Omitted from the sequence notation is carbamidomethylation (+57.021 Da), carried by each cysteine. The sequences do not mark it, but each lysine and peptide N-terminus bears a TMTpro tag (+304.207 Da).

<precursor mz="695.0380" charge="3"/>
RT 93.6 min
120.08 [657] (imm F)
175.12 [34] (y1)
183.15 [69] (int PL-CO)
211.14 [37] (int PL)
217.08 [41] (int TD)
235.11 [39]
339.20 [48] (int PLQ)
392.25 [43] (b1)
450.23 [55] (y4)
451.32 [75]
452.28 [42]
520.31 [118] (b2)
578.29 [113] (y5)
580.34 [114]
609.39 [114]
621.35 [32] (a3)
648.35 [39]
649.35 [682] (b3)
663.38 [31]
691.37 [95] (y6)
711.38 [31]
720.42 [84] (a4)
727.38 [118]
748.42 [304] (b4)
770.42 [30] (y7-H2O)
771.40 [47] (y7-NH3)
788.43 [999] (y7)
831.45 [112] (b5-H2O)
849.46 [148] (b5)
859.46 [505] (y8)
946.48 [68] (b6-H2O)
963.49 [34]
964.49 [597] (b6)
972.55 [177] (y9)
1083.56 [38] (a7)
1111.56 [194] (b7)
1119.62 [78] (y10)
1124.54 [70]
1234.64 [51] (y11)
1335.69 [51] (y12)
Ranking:
* SQEVTDFLAPLQTSSR 0.99
Modifications: only the fixed ones
Formula: C84[13C]7H148N22[15N]2O31
Mass error: +0.2 ppm
Share of listed intensity explained: 89%
Bonds covered: 13 of 15
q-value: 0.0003
Taxon: Rattus norvegicus
Observed mass: 2082.092 Da
Residues the ladder does not order: T13-S15

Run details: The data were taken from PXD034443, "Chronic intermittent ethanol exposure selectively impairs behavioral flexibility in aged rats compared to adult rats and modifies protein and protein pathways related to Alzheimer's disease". The sample was sourced from Rattus norvegicus. Sample details: material: hippocampus; time: young adult (8 weeks old at start); tmt mix: ethanol gavage and water gavage rats; fraction: 4. The enzyme used for digestion was trypsin. The mass spectrometer was Q Exactive HF.